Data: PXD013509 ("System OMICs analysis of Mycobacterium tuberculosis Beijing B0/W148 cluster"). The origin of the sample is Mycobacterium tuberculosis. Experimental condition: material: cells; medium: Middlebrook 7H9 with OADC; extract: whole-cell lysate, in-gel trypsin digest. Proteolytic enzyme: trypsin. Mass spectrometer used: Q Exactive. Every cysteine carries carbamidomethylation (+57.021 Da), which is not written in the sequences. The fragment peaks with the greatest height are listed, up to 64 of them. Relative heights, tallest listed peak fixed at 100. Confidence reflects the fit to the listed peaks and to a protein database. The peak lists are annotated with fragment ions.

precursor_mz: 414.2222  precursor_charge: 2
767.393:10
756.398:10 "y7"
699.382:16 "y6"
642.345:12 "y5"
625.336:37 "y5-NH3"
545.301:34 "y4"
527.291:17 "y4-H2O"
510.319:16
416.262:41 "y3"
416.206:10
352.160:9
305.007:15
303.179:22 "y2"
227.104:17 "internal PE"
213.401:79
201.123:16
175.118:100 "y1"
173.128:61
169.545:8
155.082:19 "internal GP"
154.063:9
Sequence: AGGPELQR (almost certain)
Mods: none; Calculated mass: 826.4297 Da; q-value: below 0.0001; Species: Mycobacterium tuberculosis; Neutral mass: 826.430 Da; Stretches of unproven order: none